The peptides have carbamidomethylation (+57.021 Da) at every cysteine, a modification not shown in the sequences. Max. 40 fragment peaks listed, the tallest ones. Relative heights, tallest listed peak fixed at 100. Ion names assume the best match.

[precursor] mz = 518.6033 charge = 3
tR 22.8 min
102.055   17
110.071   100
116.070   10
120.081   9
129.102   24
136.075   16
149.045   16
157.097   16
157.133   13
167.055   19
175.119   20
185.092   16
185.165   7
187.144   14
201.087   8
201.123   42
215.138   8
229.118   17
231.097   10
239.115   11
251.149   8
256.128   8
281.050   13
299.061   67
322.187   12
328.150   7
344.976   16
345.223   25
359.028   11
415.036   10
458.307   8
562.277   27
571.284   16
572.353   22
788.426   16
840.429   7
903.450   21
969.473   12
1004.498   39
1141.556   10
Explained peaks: 110.071 is H immonium; 201.123 is a2+; 1004.498 is y9+; 562.277 is y10-H2O++; 345.223 is y3+; 572.353 is y5+; 903.450 is y8+; 175.119 is y1+; 229.118 is b2+; 102.055 is E immonium; 788.426 is y7+; 571.284 is y10++; 322.187 is internal AIH; 239.115 is internal HT; 1141.556 is y10+; 458.307 is y4+; 251.149 is internal IH; 201.087 is internal EA
Putative peptide: VEAIHTDTDNLGIR 99%
Modified residues: none
Error: +2.3 ppm
Explained intensity: 56%
Backbone bonds with an ion: 9 of 13
From protein: Phospholipase A1 member A (PLA1A, Q53H76)
Precursor neutral mass: 1552.788 Da
Order not fixed by the main ion series: V1-E2, A3-I4, T8-D9, G12-I13

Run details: Species: Homo sapiens. HLA-DQ was affinity purified with anti-DQ antibody SPV-L3, and peptides were acid eluted and desalted on C18 tips. Analysis used nano-LC on a PepMap C18 15 cm column with a 45 min gradient, Q Exactive data-dependent MS/MS, and MaxQuant label-free quantification. The sample: strain: EBV-transformed B-lymphoblastoid cell line; material: cells; medium: RPMI with 10% fetal calf serum; extract: HLA-DQ bound peptides, anti-DQ affinity purification and acid elution; method: nano-LC C18, Q Exactive data-dependent acquisition, positive mode. Precursor fragmentation: HCD.